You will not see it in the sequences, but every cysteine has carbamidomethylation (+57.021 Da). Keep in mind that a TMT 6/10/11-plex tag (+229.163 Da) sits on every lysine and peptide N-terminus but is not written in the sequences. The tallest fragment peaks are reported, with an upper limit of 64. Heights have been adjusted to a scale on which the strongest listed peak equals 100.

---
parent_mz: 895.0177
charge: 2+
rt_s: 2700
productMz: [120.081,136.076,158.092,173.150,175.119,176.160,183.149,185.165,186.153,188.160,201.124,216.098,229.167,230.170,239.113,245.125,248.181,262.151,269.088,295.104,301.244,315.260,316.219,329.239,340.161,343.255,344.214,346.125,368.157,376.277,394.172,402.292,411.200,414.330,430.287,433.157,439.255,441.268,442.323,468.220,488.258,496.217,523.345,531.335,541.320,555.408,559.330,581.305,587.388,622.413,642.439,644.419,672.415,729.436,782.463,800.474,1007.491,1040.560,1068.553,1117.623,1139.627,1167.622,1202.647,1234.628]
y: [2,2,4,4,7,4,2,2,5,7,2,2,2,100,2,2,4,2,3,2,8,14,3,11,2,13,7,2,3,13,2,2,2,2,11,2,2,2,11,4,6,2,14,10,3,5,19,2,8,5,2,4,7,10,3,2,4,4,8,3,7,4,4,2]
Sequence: VLISQSTEDIVLSR
Probability: 99%
Alternative assignments: none
Chemical formula: C75[13C]4H138N19[15N]O26; Error: +0.7 ppm; Intensity explained: 41%; Bonds covered: 7 of 13; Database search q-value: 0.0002; Source protein: Huntingtin (Htt, P51111); Species: Rattus norvegicus; Measured neutral mass: 1788.021 Da; Order not shown by the fragments: Q5-D9, I10-L12
Ion assignments:
m/z 158.09: y1-NH3
m/z 175.12: y1
m/z 230.17: tag ion
m/z 245.13: y2-NH3
m/z 262.15: y2
m/z 301.24: a1
m/z 329.24: b1
m/z 414.33: a2
m/z 442.32: b2
m/z 555.41: b3
m/z 587.39: y5
m/z 642.44: b4
m/z 1202.65: b9
m/z 1234.63: y11

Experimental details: Species of origin: Rattus norvegicus. Conditions of this sample: material: whole brain. For digestion, trypsin was used. Acquired on Orbitrap Fusion with HCD.